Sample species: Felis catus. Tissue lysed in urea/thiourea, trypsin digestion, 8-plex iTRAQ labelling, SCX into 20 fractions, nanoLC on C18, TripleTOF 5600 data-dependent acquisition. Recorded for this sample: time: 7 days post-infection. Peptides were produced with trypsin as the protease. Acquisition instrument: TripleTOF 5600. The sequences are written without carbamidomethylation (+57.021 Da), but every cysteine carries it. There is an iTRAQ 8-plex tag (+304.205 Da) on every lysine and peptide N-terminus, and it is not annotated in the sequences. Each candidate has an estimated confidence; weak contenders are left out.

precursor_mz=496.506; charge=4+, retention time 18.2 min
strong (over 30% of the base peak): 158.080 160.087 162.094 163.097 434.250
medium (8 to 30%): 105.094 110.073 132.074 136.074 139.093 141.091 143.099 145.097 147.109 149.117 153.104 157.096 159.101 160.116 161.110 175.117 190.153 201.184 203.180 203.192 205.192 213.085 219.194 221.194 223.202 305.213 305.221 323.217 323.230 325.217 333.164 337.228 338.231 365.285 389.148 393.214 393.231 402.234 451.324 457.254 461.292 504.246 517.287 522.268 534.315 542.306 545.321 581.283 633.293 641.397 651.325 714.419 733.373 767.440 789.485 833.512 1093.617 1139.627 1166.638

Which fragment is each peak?
175.12 y1
305.21 cleaved tag
393.23 y3
434.25 b1
504.25 y4-H2O
517.29 b2-CH4SO
522.27 y4
542.31 y6 2+
581.28 b2
633.29 y5-H2O
1166.64 y7-CH4SO

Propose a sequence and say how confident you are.
EM(+15.99)ATM(+15.99)KEEFAR
How sure: 98%

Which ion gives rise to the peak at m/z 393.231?
The peak at m/z 393.231 is assigned to y3, which represents the last 3 residues (FAR), charge 1+.

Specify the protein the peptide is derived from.
Myosin-7 (MYH7, A0ABI7YM36), residues 848 to 858; it is shared, with other genes numbering 1.